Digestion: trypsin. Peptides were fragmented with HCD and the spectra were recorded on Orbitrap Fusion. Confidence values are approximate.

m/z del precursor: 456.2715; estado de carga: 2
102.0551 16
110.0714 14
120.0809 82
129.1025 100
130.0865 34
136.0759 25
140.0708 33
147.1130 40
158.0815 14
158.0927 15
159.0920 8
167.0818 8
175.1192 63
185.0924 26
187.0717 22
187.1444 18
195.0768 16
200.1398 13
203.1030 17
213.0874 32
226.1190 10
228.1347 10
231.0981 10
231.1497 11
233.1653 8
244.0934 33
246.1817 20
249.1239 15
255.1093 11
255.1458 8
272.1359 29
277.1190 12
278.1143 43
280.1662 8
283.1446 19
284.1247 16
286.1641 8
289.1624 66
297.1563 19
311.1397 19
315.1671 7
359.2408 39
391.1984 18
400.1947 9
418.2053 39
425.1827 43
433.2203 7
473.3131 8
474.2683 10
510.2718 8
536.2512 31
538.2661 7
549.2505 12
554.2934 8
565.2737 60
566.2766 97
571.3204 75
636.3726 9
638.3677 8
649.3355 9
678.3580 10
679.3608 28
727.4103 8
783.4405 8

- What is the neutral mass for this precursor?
  Taking the proton mass 1.00728 off the m/z and then multiplying by 2 gives 910.528 Da.

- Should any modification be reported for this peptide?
  No.

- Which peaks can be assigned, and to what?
  147.1130	y1+
246.1817	y2+
473.3131	y4+
636.3726	y5+
783.4405	y6+
129.1025	y1-H2O+
130.0865	y1-NH3+
536.2512	b4-NH3+
649.3355	b5-NH3+
120.0809	F immonium
136.0759	Y immonium

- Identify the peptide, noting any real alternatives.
  KFYNIVK (99%)